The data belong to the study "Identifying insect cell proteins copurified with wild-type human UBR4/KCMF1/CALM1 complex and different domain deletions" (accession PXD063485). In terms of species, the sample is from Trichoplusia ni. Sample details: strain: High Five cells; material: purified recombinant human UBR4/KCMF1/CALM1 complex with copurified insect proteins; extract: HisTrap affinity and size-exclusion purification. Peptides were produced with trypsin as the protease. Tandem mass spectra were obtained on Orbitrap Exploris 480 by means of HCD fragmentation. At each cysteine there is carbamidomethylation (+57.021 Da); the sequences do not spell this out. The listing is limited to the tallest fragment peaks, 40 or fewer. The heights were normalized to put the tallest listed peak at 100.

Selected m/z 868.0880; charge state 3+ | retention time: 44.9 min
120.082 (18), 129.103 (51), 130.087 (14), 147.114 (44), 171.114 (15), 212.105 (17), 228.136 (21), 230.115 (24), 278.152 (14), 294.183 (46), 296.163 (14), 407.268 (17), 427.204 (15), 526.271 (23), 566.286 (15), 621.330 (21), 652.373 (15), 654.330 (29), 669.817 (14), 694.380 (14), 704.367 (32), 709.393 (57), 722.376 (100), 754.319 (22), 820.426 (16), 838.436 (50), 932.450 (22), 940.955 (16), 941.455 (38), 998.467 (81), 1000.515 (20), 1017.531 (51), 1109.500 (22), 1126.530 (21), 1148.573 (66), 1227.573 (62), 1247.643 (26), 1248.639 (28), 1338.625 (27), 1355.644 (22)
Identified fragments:
m/z 147.114: y1
m/z 294.183: y2
m/z 407.268: y3
m/z 652.373: y6
m/z 709.393: y7
m/z 838.436: y8
m/z 998.467: y9
m/z 1126.530: y10
m/z 1227.573: y11
m/z 1355.644: y12
m/z 940.955: y17++
m/z 621.330: b5
m/z 722.376: b6
m/z 1017.531: b9
m/z 1148.573: b10
m/z 1247.643: b11
m/z 129.103: y1-H2O
m/z 130.087: y1-NH3
m/z 820.426: y8-H2O
m/z 1109.500: y10-NH3
m/z 932.450: y17-NH3++
m/z 704.367: b6-H2O
m/z 694.380: a6
m/z 212.105: int. QT-H2O
m/z 228.136: int. VQ
m/z 230.115: int. QT
m/z 278.152: int. TPP-H2O
m/z 296.163: int. TPP
m/z 427.204: int. PPTM
m/z 526.271: int. PPTMV
m/z 654.330: int. PPTMVQ
m/z 120.082: immonium F
m/z 1248.639: b11 isotope
Best candidate: KYTEVTPPTMVQTQCEGGSTLFK
P(correct): 99%
PTMs: only the fixed ones
Elemental formula: C113H180N28O38S2
Calculated monoisotopic mass: 2601.2455 Da
Error: -1.3 ppm
Share of listed intensity explained: 88%
Bond coverage: 14 of 22
Protein match: Asparagine--tRNA ligase, cytoplasmic (LOC113503013, A0A7E5WIQ6)
Location: 270-292
Observed mass: 2601.242 Da
Residues the ladder does not order: K1-V5, P7-T9, G18-T20